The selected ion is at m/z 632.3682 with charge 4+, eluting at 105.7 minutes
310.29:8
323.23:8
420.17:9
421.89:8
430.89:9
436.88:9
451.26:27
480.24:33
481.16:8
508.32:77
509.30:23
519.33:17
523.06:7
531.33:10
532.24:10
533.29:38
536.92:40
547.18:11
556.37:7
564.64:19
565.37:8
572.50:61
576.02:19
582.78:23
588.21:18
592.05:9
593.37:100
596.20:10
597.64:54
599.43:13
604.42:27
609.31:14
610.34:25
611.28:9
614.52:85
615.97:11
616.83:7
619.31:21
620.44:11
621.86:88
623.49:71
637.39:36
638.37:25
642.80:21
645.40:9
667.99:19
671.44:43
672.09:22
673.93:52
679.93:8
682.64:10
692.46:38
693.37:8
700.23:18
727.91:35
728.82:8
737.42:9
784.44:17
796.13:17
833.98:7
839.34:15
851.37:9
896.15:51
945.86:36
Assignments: 451.26 [y1+] | 508.32 [y2+] | 436.88 [y5++] | 593.37 [y8++] | 642.80 [y9++] | 692.46 [y10++] | 727.91 [y11++] | 784.44 [y12++] | 833.98 [y13++] | 645.40 [b3+] | 323.23 [b3++] | 621.86 [b9++] | 671.44 [b10++] | 700.23 [b11++] | 509.30 [y2+ isotope]
Candidate: [+304.2071]-INISQVIAVVGQQNVEGK[+304.2071] plus a sodium ion in place of a proton (+21.982 Da), site not determined (90%)
Species: Mus musculus

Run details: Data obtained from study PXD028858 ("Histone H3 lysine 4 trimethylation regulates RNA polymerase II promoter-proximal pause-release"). The material is from Mus musculus. Sample conditions: strain: E14 embryonic stem cells, DPY30-mAID; material: cells; extract: immunoprecipitate; mixed conditions: vehicle (DMSO) 0 h and auxin 8 h; anti-RNA polymerase II and IgG control pull-downs. The sample was digested using trypsin. MS/MS on Orbitrap Fusion Lumos, fragmentation by CID. Fragment m/z values are accurate only to about 0.5.